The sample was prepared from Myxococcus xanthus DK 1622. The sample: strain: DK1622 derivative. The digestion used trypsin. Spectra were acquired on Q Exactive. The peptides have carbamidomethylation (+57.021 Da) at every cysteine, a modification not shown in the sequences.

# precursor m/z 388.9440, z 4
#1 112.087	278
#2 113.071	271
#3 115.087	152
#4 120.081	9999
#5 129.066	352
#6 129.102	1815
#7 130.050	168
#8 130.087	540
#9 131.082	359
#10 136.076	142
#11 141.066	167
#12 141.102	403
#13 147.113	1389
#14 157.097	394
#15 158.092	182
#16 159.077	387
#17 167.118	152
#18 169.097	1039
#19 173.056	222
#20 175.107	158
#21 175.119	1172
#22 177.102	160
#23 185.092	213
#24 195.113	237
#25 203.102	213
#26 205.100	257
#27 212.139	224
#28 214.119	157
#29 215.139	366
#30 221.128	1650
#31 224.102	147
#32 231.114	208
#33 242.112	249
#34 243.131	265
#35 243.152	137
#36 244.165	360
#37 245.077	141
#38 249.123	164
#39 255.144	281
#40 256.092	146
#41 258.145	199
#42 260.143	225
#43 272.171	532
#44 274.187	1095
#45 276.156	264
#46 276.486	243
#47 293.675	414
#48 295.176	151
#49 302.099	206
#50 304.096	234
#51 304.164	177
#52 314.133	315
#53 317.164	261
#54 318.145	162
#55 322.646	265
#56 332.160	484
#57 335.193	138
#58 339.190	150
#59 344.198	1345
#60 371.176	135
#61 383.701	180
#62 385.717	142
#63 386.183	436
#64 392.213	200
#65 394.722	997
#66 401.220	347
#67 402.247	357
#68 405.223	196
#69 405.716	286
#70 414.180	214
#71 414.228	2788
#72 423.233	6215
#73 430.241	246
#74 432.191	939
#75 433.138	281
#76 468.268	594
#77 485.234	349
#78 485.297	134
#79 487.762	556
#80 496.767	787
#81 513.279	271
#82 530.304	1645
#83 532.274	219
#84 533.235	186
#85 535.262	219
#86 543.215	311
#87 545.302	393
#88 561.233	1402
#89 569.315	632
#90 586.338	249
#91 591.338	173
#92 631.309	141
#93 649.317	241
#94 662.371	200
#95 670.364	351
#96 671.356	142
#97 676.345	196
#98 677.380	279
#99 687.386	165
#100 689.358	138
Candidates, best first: {"KMGDEFGTTTGRPR": "99%"}
Elemental formula: C64H105N21O22S
Calculated monoisotopic mass: 1551.7464 Da
Source protein: Adenylosuccinate synthetase (purA, Q1D936)
Position in protein: 298-311
Residues the ladder does not order: K1-M2, G11-R12
Marked peaks:
  175.119 y1
  272.171 y2
  485.297 y4
  243.152 y4^2
  586.338 y5
  293.675 y5^2
  687.386 y6
  344.198 y6^2
  394.722 y7^2
  423.233 y8^2
  496.767 y9^2
  260.143 b2
  317.164 b3
  432.191 b4
  561.233 b5
  158.092 y1-NH3
  255.144 y2-NH3
  468.268 y4-NH3
  569.315 y5-NH3
  670.364 y6-NH3
  335.193 y6-H2O^2
  385.717 y7-H2O^2
  414.228 y8-H2O^2
  487.762 y9-H2O^2
  414.180 b4-H2O
  533.235 a5
  131.082 internal GT-CO
  141.066 internal GT-H2O
  159.077 internal GT
  173.056 internal GD
  175.107 internal TT-CO
  185.092 internal TT-H2O
  203.102 internal TT
  245.077 internal DE
  302.099 internal GDE
  304.096 internal MGD
  433.138 internal MGDE
  112.087 immonium R-NH3
  120.081 immonium F